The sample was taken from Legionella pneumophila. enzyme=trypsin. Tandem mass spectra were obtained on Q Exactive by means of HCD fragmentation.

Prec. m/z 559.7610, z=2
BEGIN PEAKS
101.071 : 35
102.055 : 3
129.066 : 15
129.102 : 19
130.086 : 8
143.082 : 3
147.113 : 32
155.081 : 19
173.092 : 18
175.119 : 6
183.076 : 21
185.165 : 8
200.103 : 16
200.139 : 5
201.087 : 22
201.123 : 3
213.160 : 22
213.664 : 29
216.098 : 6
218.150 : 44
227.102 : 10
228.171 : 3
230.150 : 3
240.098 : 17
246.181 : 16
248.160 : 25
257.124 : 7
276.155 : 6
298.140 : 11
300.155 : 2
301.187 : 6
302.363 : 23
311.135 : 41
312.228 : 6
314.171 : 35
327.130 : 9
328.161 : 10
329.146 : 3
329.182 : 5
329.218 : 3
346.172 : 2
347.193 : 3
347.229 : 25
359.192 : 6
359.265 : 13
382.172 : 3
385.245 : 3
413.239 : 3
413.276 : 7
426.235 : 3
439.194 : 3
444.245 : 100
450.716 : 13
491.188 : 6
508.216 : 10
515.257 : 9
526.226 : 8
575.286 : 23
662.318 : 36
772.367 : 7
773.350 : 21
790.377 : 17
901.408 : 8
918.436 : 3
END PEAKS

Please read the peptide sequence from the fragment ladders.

The 2+ precursor at m/z 559.7610 corresponds to a neutral mass of 1117.507 Da.

Stepping through the y ions from the C-terminus, beginning from water plus a proton (19.018):
y1 147.113: +128.095 = K
y2 218.150: +71.037 = A
y3 347.193: +129.043 = E
y4 444.245: +97.052 = P
y5 575.286: +131.041 = M
y6 662.318: +87.032 = S
y7 790.377: +128.059 = Q
y8 918.436: +128.059 = Q
MH+ exceeds the last y ion by 200.08, corresponding to a gap that may be A + E (this step gives no order)

In the b series, reading runs from the N-terminus and begins at a proton (1.007):
b2 201.087: +200.080 = a gap that may be A + E (this step gives no order)
b3 329.146: +128.059 = Q

Reading, N- to C-terminus: (200.080 Da)QQSMPEAK (unresolved stretches are given as masses).

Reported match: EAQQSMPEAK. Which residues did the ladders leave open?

200.080 Da is EA, whose residues add up to 200.080.
The whole peptide comes to 1117.507 Da, against 1117.507 measured.

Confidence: 0.99
Matched peaks: Q immonium = 101.071 | a1 = 102.055 | y1-H2O = 129.102 | y1-NH3 = 130.086 | y1 = 147.113 | a2 = 173.092 | b2-H2O = 183.076 | int. AQ = 200.103 | y2-H2O = 200.139 | b2 = 201.087 | y2-NH3 = 201.123 | int. QS = 216.098 | y2 = 218.150 | int. PE = 227.102 | int. QQ = 257.124 | int. PEA = 298.140 | b3-H2O = 311.135 | int. AQQ = 328.161 | b3 = 329.146 | y3-H2O = 329.182 | y3 = 347.193 | y4-H2O = 426.235 | b4-H2O = 439.194 | y4 = 444.245 | y8-H2O 2+ = 450.716 | b5-H2O = 526.226 | y5 = 575.286 | y6 = 662.318 | y7-H2O = 772.367 | y7-NH3 = 773.350 | y7 = 790.377 | y8-NH3 = 901.408 | y8 = 918.436